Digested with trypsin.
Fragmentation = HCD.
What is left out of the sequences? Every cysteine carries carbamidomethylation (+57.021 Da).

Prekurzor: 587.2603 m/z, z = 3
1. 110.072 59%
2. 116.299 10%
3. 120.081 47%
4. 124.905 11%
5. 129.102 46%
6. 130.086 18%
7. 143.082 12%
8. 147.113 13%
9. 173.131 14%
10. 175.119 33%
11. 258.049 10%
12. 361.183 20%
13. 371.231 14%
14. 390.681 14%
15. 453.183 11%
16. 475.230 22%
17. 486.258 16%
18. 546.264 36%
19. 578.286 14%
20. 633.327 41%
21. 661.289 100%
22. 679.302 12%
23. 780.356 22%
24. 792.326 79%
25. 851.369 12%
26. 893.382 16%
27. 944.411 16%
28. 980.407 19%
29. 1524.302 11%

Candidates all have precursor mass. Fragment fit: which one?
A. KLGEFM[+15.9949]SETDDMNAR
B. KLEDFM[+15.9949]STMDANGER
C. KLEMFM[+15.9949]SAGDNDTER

Option B: KLEDFM[+15.9949]STMDANGER.

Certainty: 0.99
Assignments: y1 (175.12); y3 (361.18); y4 (475.23); y5 (546.26); y6 (661.29); y7 (792.33); y8 (893.38); y9 (980.41); b3 (371.23); b4 (486.26); b5 (633.33); b6 (780.36); b6²⁺ (390.68); immonium F (120.08)